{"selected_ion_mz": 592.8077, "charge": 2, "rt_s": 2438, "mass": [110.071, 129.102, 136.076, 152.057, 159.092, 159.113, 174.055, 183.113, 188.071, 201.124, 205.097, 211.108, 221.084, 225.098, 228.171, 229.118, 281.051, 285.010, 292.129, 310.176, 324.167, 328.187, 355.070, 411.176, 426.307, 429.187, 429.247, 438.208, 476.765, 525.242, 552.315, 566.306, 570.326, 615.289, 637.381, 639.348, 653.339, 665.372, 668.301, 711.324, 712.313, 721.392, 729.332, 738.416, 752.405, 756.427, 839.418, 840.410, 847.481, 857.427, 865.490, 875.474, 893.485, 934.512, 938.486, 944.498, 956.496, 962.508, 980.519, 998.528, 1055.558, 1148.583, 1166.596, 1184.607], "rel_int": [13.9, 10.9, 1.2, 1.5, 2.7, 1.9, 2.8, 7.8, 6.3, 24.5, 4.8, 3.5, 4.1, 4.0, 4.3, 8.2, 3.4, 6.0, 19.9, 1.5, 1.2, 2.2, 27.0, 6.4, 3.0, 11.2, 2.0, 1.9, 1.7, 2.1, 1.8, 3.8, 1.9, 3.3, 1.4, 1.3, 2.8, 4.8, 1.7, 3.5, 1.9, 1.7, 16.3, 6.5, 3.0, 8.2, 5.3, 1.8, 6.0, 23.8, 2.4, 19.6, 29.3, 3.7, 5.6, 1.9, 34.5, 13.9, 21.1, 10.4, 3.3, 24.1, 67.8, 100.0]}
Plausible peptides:
1. EVVKNSVHSW, 0.99
Mods: none; Calculated mass: 1183.5986 Da; Mass error: +1.9 ppm; Share of listed intensity explained: 66%; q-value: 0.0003; Precursor neutral mass: 1183.601 Da; Order not shown by the fragments: S6-V7
Annotation:
110.071	immonium H
159.092	immonium W
201.124	a2
205.097	y1
211.108	b2-H2O
225.098	internal-HS
228.171	internal-VK
229.118	b2
292.129	y2
310.176	b3-H2O
324.167	internal-SVH
328.187	b3
411.176	y3-H2O
429.187	y3
429.247	internal-VKNS
438.208	internal-NSVH
552.315	b5-H2O
570.326	b5
615.289	y5
639.348	b6-H2O
711.324	y6-H2O
712.313	y6-NH3
729.332	y6
738.416	b7-H2O
756.427	b7
839.418	y7-H2O
857.427	y7
865.490	a8
875.474	b8-H2O
893.485	b8
938.486	y8-H2O
956.496	y8
962.508	b9-H2O
980.519	b9
1055.558	y9
1184.607	parent

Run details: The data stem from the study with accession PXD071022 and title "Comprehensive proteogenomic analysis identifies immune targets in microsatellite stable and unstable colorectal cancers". Biological source: Homo sapiens. Recorded for this sample: material: primary tumor tissue (large intestine); clinical group: colorectal adenocarcinoma; extract: HLA class I peptides (W6/32 immunoprecipitation). Protease treatment was omitted before the peptides were measured. MS used: Orbitrap Ascend.